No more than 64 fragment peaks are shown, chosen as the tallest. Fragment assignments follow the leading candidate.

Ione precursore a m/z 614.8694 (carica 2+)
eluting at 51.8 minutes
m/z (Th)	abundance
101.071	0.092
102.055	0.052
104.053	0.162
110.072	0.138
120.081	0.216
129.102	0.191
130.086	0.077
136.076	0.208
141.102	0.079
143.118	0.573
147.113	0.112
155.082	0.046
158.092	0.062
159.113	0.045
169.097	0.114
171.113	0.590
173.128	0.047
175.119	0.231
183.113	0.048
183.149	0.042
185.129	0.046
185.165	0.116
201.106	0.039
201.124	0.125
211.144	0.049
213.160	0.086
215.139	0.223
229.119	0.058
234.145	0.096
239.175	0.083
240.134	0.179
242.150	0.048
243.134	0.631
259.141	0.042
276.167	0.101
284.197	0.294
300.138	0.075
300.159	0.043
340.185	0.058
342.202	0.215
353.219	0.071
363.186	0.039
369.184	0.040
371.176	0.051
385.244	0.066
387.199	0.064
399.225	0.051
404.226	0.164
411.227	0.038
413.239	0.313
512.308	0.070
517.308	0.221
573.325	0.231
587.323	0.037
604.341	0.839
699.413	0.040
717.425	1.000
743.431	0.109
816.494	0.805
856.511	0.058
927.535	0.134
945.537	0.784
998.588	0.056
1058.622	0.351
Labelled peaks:
175.119,y1
276.167,y2
404.226,y3
517.308,y4
604.341,y5
717.425,y6
816.494,y7
945.537,y8
1058.622,y9
171.113,b2
284.197,b3
413.239,b4
512.308,b5
158.092,y1-NH3
259.141,y2-NH3
387.199,y3-NH3
699.413,y6-H2O
927.535,y8-H2O
143.118,a2
385.244,a4
173.128,int. LS-CO
183.113,int. LS-H2O
185.165,int. VI-CO
201.124,int. LS
213.160,int. VI
215.139,int. IE-CO
229.119,int. EV
242.150,int. LQ
243.134,int. IE
342.202,int. VIE
101.071,imm(Q)
102.055,imm(E)
Leading candidate: AVIEVLSLQTR
Reliability: very strong, 99%
Other contenders: n/a
PTMs: none | Chemical formula: C54H97N15O17 | Mass error: +4.5 ppm | Cleavages seen: 9 of 10 | Order not fixed by the main ion series: A1-V2

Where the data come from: organism=Drosophila melanogaster. Protease used: trypsin. Mass spectrometer Q Exactive HF, fragmentation HCD.